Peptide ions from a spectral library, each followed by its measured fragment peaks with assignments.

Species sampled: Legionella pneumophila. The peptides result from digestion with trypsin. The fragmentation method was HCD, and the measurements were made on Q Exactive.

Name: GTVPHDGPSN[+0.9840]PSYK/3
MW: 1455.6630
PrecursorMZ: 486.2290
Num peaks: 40
104.05 10
110.07 27 imm. H
113.07 24
129.10 29 y1-18
130.09 12 y1-17
131.08 47 a2
136.08 17 imm. Y
141.07 9 b2-18
147.11 25 y1
156.08 6
159.08 33 b2
166.06 11
173.13 13
187.14 7
212.14 9
213.18 17
235.12 40 internal PH
240.13 24 b3-18
247.63 6 y4^2
253.09 10 internal HD
302.36 8
310.18 12 y2
350.15 8 internal PHD
397.21 7 y3
476.25 6 y4-18
494.26 100 y4
551.74 22 y10^2
556.73 7
583.78 8
600.27 26 y11^2
609.23 20
619.21 6
649.29 7
660.81 7
688.27 8
692.81 8
706.28 32
805.35 9
850.39 19 y8
965.42 25 y9
Est. probability: 95%

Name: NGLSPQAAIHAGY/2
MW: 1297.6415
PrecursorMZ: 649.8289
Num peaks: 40
110.07 14 imm. H
120.08 13
129.10 26
131.12 12
144.08 14 a2
172.07 79 b2
181.13 41
182.08 15 y1
189.09 14
201.12 20 internal LS
209.10 17 internal HA
209.13 55
217.08 25
225.12 12
226.12 27 internal PQ
240.13 12
242.15 31
257.16 15 a3
268.13 26 b3-17
284.16 29
285.16 100 b3
327.17 12
354.18 20 b4-18
355.16 21 b4-17
368.19 15 internal PQAA
371.19 13
372.19 27 b4
447.20 61 y4
464.24 38 y9^2
560.28 17 y5
618.34 20 internal PQAAIH
631.32 16 y6
668.37 20
689.37 25
702.36 23 y7
705.37 12
776.40 16
843.45 17
927.47 87 y9
1014.50 46 y10
Est. probability: 99%